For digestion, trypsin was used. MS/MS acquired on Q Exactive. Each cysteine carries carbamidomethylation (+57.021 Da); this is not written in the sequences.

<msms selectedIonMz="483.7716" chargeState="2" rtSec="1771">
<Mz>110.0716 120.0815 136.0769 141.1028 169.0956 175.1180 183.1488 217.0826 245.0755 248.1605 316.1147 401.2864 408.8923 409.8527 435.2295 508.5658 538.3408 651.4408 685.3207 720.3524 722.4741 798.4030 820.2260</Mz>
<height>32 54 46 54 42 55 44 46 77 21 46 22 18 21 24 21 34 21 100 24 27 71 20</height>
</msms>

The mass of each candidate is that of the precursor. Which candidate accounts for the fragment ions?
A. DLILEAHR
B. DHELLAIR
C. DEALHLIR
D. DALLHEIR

Candidate C, DEALHLIR.

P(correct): 99%
Assignments: 245.0755 b2+, 175.1180 y1+, 316.1147 b3+, 217.0826 a2+, 538.3408 y4+, 110.0716 imm(H), 722.4741 y6+, 401.2864 y3+, 651.4408 y5+